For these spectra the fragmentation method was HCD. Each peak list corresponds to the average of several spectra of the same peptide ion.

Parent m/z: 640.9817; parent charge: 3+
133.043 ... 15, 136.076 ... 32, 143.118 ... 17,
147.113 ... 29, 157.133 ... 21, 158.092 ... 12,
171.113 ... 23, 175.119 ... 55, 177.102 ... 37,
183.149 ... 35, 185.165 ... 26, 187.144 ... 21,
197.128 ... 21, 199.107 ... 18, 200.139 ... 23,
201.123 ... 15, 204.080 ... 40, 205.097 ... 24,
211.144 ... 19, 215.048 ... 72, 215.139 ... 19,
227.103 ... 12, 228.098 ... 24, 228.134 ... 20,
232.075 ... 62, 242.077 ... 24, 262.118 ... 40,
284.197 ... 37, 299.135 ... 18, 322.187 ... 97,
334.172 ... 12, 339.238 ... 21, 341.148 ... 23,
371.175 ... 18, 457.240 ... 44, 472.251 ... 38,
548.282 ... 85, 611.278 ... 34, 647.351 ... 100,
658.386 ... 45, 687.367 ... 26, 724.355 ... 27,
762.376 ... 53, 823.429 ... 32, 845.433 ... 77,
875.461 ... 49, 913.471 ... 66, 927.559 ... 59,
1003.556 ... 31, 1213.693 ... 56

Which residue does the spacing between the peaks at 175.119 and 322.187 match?
The gap is 147.068, which matches phenylalanine (F), residue mass 147.068.

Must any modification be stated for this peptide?
Yes, it bears carbamidomethylation on C2 and carbamidomethylation on C6.

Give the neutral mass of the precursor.
1919.923 Da, where the mass equals 3 times (m/z − 1.00728).

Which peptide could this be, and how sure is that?
AC(cam)STQC(cam)PIKIDVPEFR
Assignment confidence: confident

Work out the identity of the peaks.
  647.351 y5
  322.187 y2
  548.282 y4
  845.433 y14++
  232.075 b2
  1213.693 y10
  175.119 y1
  762.376 y6
  875.461 y7
  204.080 a2
  183.149 int PI-CO
  1003.556 y8
  687.367 y11++
  197.128 int VP
  339.238 int PIK
  211.144 int PI
  199.107 int PE-CO
  371.175 int C(cam)PI
  133.043 imm C(cam)
  158.092 y1-NH3
  227.103 int PE

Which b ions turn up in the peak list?
b2.